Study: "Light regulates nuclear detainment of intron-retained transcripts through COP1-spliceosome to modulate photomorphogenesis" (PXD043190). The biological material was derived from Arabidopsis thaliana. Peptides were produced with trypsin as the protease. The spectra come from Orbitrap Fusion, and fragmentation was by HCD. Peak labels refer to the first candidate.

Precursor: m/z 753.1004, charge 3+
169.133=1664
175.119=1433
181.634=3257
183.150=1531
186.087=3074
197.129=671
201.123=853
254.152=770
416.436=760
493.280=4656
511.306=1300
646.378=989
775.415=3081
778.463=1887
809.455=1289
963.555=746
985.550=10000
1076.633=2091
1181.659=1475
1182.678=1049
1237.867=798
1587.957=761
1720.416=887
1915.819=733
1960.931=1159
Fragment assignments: 175.119 [y_1 +R] | 646.378 [y_5] | 775.415 [y_6 +E] | 985.550 [y_8 +PI] | 493.280 [y_8^2+] | 1181.659 [y_10 +PV] | 186.087 [b_2 +AN] | 809.455 [b_7] | 963.555 [b_9 +PG] | 1076.633 [b_10 +L] | 169.133 [int VP-CO] | 197.129 [int VP] | 254.152 [int VPG] | 511.306 [int PWKV]
Peptide candidates:
* ANIPWKVPGLPVPIENMILR (strong, 90%)
PTMs: none
Molecular formula: C106H173N27O25S
Theoretical neutral mass: 2256.2817 Da
Precursor error: -1.0 ppm
Explained intensity: 71%
Bonds covered: 8 of 19
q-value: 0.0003